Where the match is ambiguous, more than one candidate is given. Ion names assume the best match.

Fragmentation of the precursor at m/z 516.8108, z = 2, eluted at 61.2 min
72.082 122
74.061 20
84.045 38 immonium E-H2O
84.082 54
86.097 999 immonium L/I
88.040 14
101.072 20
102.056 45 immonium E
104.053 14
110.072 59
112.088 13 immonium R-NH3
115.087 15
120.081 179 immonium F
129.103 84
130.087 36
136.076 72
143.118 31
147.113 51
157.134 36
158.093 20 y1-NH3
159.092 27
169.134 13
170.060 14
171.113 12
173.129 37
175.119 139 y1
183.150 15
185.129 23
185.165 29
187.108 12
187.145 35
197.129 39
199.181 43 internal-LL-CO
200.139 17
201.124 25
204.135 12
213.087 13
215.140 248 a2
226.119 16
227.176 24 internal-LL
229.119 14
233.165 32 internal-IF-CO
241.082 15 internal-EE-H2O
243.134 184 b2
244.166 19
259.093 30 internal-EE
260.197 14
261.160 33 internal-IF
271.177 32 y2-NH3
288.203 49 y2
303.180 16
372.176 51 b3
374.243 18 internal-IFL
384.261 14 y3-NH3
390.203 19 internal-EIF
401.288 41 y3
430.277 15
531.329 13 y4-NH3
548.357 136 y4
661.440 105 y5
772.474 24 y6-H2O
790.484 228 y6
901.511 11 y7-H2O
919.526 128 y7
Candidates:
1. IEEIFLLR [secure]
PTMs: none | Formula: C49H81N11O13 | Calculated mass: 1031.6015 Da | Error: +5.3 ppm | Explained intensity: 74% | Cleavages seen: 7 of 7 | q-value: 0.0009 | Precursor neutral mass: 1031.607 Da | Order taken from the database: none

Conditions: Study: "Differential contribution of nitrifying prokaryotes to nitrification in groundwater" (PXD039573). The sample: material: groundwater filter biomass (0.2 µm); setting: karstic carbonate rock aquifer groundwater; extract: phenol-chloroform protein extract, in-gel tryptic digest. Digested with trypsin. The peptide ions were fragmented by HCD; the mass spectrometer was Q Exactive HF.